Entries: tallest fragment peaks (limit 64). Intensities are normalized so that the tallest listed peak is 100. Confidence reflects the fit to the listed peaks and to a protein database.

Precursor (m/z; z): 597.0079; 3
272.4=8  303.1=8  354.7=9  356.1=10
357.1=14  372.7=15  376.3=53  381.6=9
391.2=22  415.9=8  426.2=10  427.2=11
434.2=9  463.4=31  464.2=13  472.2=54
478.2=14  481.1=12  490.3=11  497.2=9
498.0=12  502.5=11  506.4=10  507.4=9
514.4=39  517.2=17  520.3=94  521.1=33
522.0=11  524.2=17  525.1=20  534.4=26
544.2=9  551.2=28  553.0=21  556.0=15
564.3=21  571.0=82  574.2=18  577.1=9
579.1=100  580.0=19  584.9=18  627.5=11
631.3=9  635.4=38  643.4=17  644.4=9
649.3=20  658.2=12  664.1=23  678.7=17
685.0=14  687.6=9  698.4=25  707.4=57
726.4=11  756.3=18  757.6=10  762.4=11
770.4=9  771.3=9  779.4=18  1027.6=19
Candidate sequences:
  AC[Carbamidomethyl]ALQVLSAILEGSK[TMT6plex] [very strong, 99%]
Mods: carbamidomethylation on C2 and a TMT 6/10/11-plex tag on K15; Theoretical neutral mass: 1788.0018 Da; Precursor error: +0.0 ppm; Source protein: HEAT repeat-containing protein 6 (HEATR6, Q6AI08); Position in protein: 475-489; Protein's organism: Homo sapiens; Precursor neutral mass: 1788.002 Da; Order not shown by the fragments: A1-C2, S8-I10
Fragment annotation: [(376.3, "y1"), (463.4, "y2"), (520.3, "y3"), (649.3, "y4"), (762.4, "y5"), (517.2, "y8 2+"), (687.6, "y11 2+"), (779.4, "y13 2+"), (303.1, "b3"), (544.2, "b5"), (643.4, "b6"), (756.3, "b7"), (1027.6, "b10"), (514.4, "b10 2+"), (571.0, "b11 2+"), (635.4, "b12 2+"), (664.1, "b13 2+"), (707.4, "b14 2+"), (631.3, "y4-H2O"), (698.4, "b14-H2O 2+"), (464.2, "y2 M+1"), (521.1, "y3 M+1"), (644.4, "b6 M+1")]

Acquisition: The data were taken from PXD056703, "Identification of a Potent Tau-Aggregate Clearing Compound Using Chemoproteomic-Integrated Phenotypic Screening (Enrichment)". The sample was sourced from Homo sapiens. The sample: strain: SH-SY5Y; material: cell lysate; extract: streptavidin enrichment of probe-labelled proteins. The peptides come from proteins digested with trypsin. Spectra were acquired by CID fragmentation; the instrument was Orbitrap Fusion Lumos. Fragment m/z values are accurate only to about 0.5.